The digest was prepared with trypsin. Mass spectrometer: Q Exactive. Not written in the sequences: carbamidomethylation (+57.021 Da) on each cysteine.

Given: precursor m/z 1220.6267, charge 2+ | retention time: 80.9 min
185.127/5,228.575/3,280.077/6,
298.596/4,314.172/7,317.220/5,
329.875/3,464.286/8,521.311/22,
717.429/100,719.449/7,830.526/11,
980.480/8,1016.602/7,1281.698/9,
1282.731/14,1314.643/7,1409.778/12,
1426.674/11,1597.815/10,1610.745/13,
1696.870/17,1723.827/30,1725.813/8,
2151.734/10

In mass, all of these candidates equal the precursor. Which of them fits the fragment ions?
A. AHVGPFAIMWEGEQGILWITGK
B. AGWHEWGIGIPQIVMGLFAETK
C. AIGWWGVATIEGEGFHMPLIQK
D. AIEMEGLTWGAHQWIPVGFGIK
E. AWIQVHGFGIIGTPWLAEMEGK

D, that is, AIEMEGLTWGAHQWIPVGFGIK. Tally of matched b and y ions: 4 for A, 0 for B, 1 for C, 13 for D and 0 for E.

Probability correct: 99%
Identified fragments: 185.127 is b(2); 314.172 is b(3); 317.220 is y(3); 464.286 is y(4); 521.311 is y(5); 717.429 is y(7); 830.526 is y(8); 980.480 is b(18)-NH3++; 1016.602 is y(9); 1281.698 is y(11); 1409.778 is y(13); 1610.745 is b(14); 1696.870 is y(15); 1723.827 is b(15)